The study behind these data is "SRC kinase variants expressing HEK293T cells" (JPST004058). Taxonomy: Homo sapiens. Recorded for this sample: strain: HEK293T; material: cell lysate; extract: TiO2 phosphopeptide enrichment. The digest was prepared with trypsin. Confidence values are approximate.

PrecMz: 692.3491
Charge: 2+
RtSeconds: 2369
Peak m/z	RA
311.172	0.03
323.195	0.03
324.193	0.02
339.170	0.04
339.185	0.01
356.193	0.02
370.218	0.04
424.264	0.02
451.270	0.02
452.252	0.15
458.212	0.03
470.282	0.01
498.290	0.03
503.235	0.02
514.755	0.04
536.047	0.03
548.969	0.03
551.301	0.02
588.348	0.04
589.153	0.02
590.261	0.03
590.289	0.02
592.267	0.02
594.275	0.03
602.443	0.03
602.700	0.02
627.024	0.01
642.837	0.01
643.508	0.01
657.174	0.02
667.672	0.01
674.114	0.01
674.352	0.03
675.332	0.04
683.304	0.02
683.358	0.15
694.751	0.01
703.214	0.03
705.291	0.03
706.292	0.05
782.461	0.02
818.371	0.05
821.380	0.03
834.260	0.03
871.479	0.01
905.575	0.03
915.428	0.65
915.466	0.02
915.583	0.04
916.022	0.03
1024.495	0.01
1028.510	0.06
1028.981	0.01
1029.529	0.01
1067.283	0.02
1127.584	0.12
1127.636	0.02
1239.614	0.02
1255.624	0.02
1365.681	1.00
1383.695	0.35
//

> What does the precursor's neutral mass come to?
First m/z − 1.00728, then × 2: 1382.684 Da.

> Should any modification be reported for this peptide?
Yes, the peptide carries phosphorylation on Y10.

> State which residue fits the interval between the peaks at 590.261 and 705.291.
That is a gap of 115.030, so it matches aspartate (D) (residue mass 115.027).

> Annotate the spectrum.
{"339.170": "b3-NH3", "356.193": "b3", "451.270": "b4-H2O", "452.252": "b4-NH3", "458.212": "y7^2", "503.235": "y3", "514.755": "y8^2", "590.261": "y4", "705.291": "y5", "818.371": "y6", "915.428": "y7", "1028.510": "y8", "1127.584": "y9", "1255.624": "y10", "1383.695": "precursor"}

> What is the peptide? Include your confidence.
QQVLPLDSIY(+79.97)K (99%)

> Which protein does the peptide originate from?
Structural maintenance of chromosomes flexible hinge domain-containing protein 1 (SMCHD1, A6NHR9), residues 1771 to 1781.

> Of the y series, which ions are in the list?
y3, y4, y5, y6, y7, y8, y9 and y10.

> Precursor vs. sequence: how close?
The error is -0.7 ppm relative to the theoretical m/z of 692.3496.

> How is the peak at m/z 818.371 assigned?
Identity of m/z 818.371: y6 - the last 6 residues (LDSIYK), charge 1+.